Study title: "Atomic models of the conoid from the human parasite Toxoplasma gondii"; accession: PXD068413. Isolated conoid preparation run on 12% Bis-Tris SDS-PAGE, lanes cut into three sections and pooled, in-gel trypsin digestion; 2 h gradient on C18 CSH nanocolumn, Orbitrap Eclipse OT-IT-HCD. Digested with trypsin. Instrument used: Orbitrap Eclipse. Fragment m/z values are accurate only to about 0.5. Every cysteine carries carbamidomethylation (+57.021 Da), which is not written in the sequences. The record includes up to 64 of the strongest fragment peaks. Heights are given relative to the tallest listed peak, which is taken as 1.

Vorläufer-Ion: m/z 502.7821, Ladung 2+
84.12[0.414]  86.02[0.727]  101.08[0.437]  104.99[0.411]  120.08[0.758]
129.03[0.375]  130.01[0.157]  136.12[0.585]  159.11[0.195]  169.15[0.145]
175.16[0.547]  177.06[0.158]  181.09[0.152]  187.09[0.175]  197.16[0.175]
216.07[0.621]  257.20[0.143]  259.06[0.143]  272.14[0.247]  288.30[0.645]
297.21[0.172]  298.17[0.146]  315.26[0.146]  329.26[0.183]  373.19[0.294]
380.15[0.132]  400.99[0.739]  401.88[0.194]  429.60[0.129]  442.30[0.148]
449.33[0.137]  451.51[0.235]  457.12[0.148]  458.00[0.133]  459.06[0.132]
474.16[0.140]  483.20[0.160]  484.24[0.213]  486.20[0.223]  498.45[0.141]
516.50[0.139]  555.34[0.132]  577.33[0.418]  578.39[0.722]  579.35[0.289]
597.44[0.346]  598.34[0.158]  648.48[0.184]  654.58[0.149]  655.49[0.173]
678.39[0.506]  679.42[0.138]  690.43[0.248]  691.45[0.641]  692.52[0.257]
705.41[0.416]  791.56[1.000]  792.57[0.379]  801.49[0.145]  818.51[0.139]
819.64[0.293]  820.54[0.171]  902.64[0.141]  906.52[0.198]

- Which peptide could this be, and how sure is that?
  - VSQLGTMLR (very high)

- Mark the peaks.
  86.02 = imm L/I, 159.11 = a2, 169.15 = b2-H2O, 175.16 = y1, 187.09 = b2, 288.30 = y2, 297.21 = b3-H2O, 315.26 = b3, 577.33 = y5, 690.43 = y6, 801.49 = y7-NH3, 818.51 = y7

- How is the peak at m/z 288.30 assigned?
  The ion at m/z 288.30 is y2, corresponding to the last 2 residues (LR), charge 1+.

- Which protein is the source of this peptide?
  Calmodulin (TGME49_226040, A0A125YWI5), residues 25 to 33.

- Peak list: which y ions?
  y1, y2, y5, y6 and y7.

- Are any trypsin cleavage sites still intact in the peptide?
  It has none.